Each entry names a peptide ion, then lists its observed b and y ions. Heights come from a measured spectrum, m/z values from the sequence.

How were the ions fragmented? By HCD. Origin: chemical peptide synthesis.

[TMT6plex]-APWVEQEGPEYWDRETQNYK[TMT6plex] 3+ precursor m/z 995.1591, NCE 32
301.21 -> I=1.000 "b1"
376.28 -> I=0.177 "y1"
539.34 -> I=0.059 "y2"
584.32 -> I=0.529 "y7++"
683.41 -> I=0.118 "b4"
812.45 -> I=0.118 "b5"
816.40 -> I=0.177 "y10++"
929.45 -> I=0.059 "y12++"
957.96 -> I=0.353 "y13++"
1022.48 -> I=0.059 "y14++"
1069.55 -> I=0.118 "b7"
1086.51 -> I=0.059 "y15++"
1151.03 -> I=0.118 "y16++"
1200.57 -> I=0.059 "y17++"
1342.13 -> I=0.235 "y19++"

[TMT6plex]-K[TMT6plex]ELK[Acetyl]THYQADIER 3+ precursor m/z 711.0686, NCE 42
175.12 -> I=1.000 "y1"
294.22 -> I=0.070 "b1++"
304.16 -> I=0.090 "y2"
358.74 -> I=0.350 "b2++"
415.28 -> I=0.110 "b3++"
417.25 -> I=0.580 "y3"
500.33 -> I=0.390 "b4++"
532.27 -> I=0.060 "y4"
550.86 -> I=0.260 "b5++"
587.43 -> I=0.080 "b1"
603.31 -> I=0.140 "y5"
619.39 -> I=0.260 "b6++"
700.92 -> I=0.040 "b7++"
716.47 -> I=0.190 "b2"
731.37 -> I=0.220 "y6"
764.95 -> I=0.050 "b8++"
829.55 -> I=0.090 "b3"
857.98 -> I=0.100 "b10++"
894.43 -> I=0.330 "y7"
999.66 -> I=0.090 "b4"
1031.49 -> I=0.130 "y8"
1100.71 -> I=0.060 "b5"
1132.54 -> I=0.080 "y9"
1302.64 -> I=0.050 "y10"

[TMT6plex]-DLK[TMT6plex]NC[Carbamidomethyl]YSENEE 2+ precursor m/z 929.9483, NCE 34
148.06 -> I=0.030 "y1"
277.10 -> I=0.050 "y2"
345.20 -> I=0.780 "b1"
391.15 -> I=0.060 "y3"
458.28 -> I=0.200 "b2"
545.31 -> I=0.740 "b5++"
626.84 -> I=0.580 "b6++"
670.36 -> I=0.700 "b7++"
734.88 -> I=0.950 "b8++"
791.90 -> I=1.000 "b9++"
815.54 -> I=0.150 "b3"
856.42 -> I=0.550 "b10++"
929.58 -> I=0.110 "b4"
1089.61 -> I=0.040 "b5"
1252.68 -> I=0.060 "b6"
1339.71 -> I=0.030 "b7"
1401.62 -> I=0.030 "y9"
1514.70 -> I=0.080 "y10"

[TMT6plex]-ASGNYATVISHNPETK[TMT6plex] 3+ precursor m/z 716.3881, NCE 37
301.21 -> I=0.040 "b1"
352.21 -> I=0.020 "y4++"
376.28 -> I=0.120 "y1"
388.24 -> I=0.020 "b2"
445.26 -> I=0.020 "b3"
477.32 -> I=0.200 "y2"
477.76 -> I=0.040 "y6++"
521.28 -> I=0.010 "y7++"
559.30 -> I=0.180 "b4"
606.37 -> I=0.080 "y3"
665.85 -> I=0.020 "b11++"
703.42 -> I=1.000 "y4"
722.37 -> I=0.180 "b5"
722.87 -> I=0.090 "b12++"
793.40 -> I=0.190 "b6"
817.46 -> I=0.240 "y5"
894.45 -> I=0.310 "b7"
954.52 -> I=0.050 "y6"
993.52 -> I=0.250 "b8"
1041.55 -> I=0.080 "y7"
1106.60 -> I=0.120 "b9"
1154.64 -> I=0.020 "y8"
1193.64 -> I=0.130 "b10"

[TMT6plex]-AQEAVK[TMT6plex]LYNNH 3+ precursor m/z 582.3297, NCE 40
156.08 -> I=0.950 "y1"
270.12 -> I=0.150 "y2"
301.21 -> I=0.210 "b1"
384.16 -> I=0.080 "y3"
429.27 -> I=0.220 "b2"
543.34 -> I=1.000 "b6++"
547.23 -> I=0.040 "y4"
558.31 -> I=0.340 "b3"
599.88 -> I=0.440 "b7++"
629.35 -> I=0.340 "b4"
681.41 -> I=0.180 "b8++"
728.41 -> I=0.180 "b5"
738.43 -> I=0.250 "b9++"
795.46 -> I=0.120 "b10++"

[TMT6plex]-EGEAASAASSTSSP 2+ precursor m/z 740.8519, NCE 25
116.07 -> I=0.838 "y1"
203.10 -> I=1.000 "y2"
290.13 -> I=0.097 "y3"
391.18 -> I=0.129 "y4"
545.28 -> I=0.129 "b3"
687.35 -> I=0.355 "b5"
774.38 -> I=0.322 "b6"
845.42 -> I=0.580 "b7"
916.46 -> I=0.936 "b8"
1003.49 -> I=0.838 "b9"
1090.52 -> I=0.355 "b10"
1191.57 -> I=0.484 "b11"
1278.60 -> I=0.678 "b12"
1365.63 -> I=0.451 "b13"

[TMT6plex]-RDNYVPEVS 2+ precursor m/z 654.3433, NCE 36
106.05 -> I=0.040 "y1"
205.12 -> I=0.120 "y2"
334.16 -> I=0.020 "y3"
386.27 -> I=0.040 "b1"
389.71 -> I=0.350 "b4++"
431.21 -> I=0.250 "y4"
439.24 -> I=0.540 "b5++"
487.77 -> I=0.250 "b6++"
501.30 -> I=0.070 "b2"
530.28 -> I=0.030 "y5"
552.29 -> I=1.000 "b7++"
601.82 -> I=0.140 "b8++"
615.34 -> I=0.050 "b3"
778.40 -> I=0.260 "b4"
877.47 -> I=0.430 "b5"
1103.57 -> I=0.230 "b7"

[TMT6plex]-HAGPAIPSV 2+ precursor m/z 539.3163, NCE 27
205.12 -> I=0.040 "y2"
302.17 -> I=1.000 "y3"
332.19 -> I=0.190 "b5++"
367.23 -> I=0.020 "b1"
388.73 -> I=0.220 "b6++"
415.26 -> I=0.020 "y4"
437.26 -> I=0.030 "b7++"
438.27 -> I=0.020 "b2"
480.78 -> I=0.030 "b8++"
495.29 -> I=0.020 "b3"
663.38 -> I=0.090 "b5"
776.46 -> I=0.740 "b6"

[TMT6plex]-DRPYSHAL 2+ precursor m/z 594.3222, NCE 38
132.10 -> I=0.040 "y1"
203.14 -> I=0.070 "y2"
340.20 -> I=0.130 "y3"
345.20 -> I=0.180 "b1"
381.21 -> I=0.030 "b4++"
424.73 -> I=0.120 "b5++"
427.23 -> I=0.060 "y4"
493.26 -> I=1.000 "b6++"
501.30 -> I=0.060 "b2"
528.77 -> I=0.430 "b7++"
687.35 -> I=0.060 "y6"
761.41 -> I=0.040 "b4"
843.45 -> I=0.130 "y7"
848.45 -> I=0.100 "b5"
985.51 -> I=0.040 "b6"

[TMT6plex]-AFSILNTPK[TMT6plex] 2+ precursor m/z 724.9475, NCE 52
301.21 -> I=1.000 "b1"
376.28 -> I=0.230 "y1"
448.28 -> I=0.550 "b2"
473.33 -> I=0.320 "y2"
535.31 -> I=0.660 "b3"
574.38 -> I=0.020 "y3"
648.39 -> I=0.140 "b4"
761.48 -> I=0.040 "b5"
875.52 -> I=0.020 "b6"

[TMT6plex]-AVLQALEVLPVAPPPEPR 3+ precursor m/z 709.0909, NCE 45
175.12 -> I=0.210 "y1"
272.17 -> I=0.520 "y2"
298.16 -> I=0.050 "y5++"
301.21 -> I=0.220 "b1"
346.69 -> I=0.030 "y6++"
400.28 -> I=0.380 "b2"
498.27 -> I=0.110 "y4"
513.36 -> I=0.480 "b3"
595.32 -> I=0.180 "y5"
641.42 -> I=0.730 "b4"
692.37 -> I=0.340 "y6"
712.46 -> I=1.000 "b5"
763.41 -> I=0.100 "y7"
825.54 -> I=0.270 "b6"
862.48 -> I=0.040 "y8"
954.58 -> I=0.300 "b7"
959.53 -> I=0.420 "y9"
1072.61 -> I=0.020 "y10"

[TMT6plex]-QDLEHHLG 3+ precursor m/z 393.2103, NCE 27
189.12 -> I=0.100 "y2"
232.12 -> I=0.060 "y4++"
296.65 -> I=0.020 "y5++"
326.18 -> I=0.180 "y3"
353.19 -> I=0.100 "y6++"
358.23 -> I=0.210 "b1"
426.72 -> I=0.080 "b5++"
463.24 -> I=0.170 "y4"
473.26 -> I=1.000 "b2"
495.25 -> I=0.240 "b6++"
586.34 -> I=0.170 "b3"
592.28 -> I=0.130 "y5"
705.37 -> I=0.010 "y6"
715.38 -> I=0.110 "b4"
852.44 -> I=0.240 "b5"